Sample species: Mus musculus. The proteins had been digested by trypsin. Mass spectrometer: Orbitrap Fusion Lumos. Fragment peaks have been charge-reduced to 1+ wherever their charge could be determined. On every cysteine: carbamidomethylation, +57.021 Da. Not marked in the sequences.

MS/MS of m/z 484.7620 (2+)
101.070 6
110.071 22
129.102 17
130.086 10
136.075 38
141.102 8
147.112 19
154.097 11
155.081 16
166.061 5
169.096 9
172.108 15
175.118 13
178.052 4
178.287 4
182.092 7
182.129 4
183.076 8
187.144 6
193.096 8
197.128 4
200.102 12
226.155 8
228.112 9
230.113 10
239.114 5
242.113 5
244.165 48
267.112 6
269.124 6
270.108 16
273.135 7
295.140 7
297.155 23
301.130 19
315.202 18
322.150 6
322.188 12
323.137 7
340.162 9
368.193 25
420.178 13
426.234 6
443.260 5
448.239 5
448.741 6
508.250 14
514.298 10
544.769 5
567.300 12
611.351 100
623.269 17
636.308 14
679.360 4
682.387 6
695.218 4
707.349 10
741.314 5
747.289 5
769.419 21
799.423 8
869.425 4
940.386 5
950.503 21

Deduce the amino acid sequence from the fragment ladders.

The precursor has m/z 484.7620 and charge 2+, which gives a neutral mass of 967.509 Da.

The y-ion series, read from the C-terminus, with a start of 19.018 (water plus a proton):
y1 147.112: +128.094 = K
y2 244.165: +97.053 = P
y3 315.202: +71.037 = A
y4 443.260: +128.058 = Q
y5 514.298: +71.038 = A
y6 611.351: +97.053 = P
y7 682.387: +71.036 = A
y8 769.419: +87.032 = S
End of the y ladder to MH+: 199.10 = a gap that fits A + Q (order open)

Together the steps give [199.10]SAPAQAPK, with each open stretch written as its mass.

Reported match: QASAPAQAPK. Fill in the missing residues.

Gap 199.10 -> QA (199.096)
The peptide's calculated mass is 967.509 Da.

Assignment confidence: high
Peak assignments: y6+ (611.351), y2+ (244.165), APAQ internal (368.193), PAQ internal (297.155), y8+ (769.419), y1+ (147.112), y3+ (315.202), y1-H2O+ (129.102), b3-NH3+ (270.108), a2+ (172.108), b6-H2O+ (508.250), b7-H2O+ (636.308), b2+ (200.102), b8-H2O+ (707.349), y5+ (514.298), ASA internal (230.113), y1-NH3+ (130.086), b4-H2O+ (340.162), AP internal (169.096), b2-NH3+ (183.076), AP-CO internal (141.102), y2-H2O+ (226.155), b2-H2O+ (182.092), b3-H2O+ (269.124), y7+ (682.387), a1+ (101.070), y4-NH3+ (426.234), y4+ (443.260)